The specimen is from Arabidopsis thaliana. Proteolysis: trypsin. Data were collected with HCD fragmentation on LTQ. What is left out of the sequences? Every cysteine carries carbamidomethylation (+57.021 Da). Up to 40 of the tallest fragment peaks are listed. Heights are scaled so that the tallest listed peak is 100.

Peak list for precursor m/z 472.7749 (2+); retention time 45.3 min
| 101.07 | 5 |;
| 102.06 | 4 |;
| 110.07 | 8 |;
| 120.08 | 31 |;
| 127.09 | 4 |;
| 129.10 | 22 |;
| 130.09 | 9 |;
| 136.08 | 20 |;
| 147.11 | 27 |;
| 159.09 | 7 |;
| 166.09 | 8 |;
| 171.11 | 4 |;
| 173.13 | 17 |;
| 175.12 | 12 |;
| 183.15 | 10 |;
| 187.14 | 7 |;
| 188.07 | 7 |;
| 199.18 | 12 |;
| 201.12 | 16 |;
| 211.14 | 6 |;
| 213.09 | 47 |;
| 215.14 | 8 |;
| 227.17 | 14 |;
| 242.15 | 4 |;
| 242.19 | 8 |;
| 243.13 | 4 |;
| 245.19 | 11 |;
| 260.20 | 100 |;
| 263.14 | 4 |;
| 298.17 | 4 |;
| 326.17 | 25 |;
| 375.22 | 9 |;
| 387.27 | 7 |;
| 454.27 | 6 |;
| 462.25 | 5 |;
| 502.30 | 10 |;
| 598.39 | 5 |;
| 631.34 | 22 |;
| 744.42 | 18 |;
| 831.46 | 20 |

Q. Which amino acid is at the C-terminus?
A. Arginine, i.e. R.

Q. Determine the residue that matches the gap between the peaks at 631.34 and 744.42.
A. The residue mass of leucine or isoleucine (L/I) is 113.08, which matches the gap of 113.08.

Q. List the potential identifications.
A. LSIEDVLR [very strong]

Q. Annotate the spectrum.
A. 175.12 (y1) | 387.27 (y3) | 502.30 (y4) | 631.34 (y5) | 744.42 (y6) | 831.46 (y7) | 201.12 (b2) | 173.13 (a2) | 102.06 (imm E)

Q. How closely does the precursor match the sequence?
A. The expected m/z is 472.7742, making the error +1.5 ppm.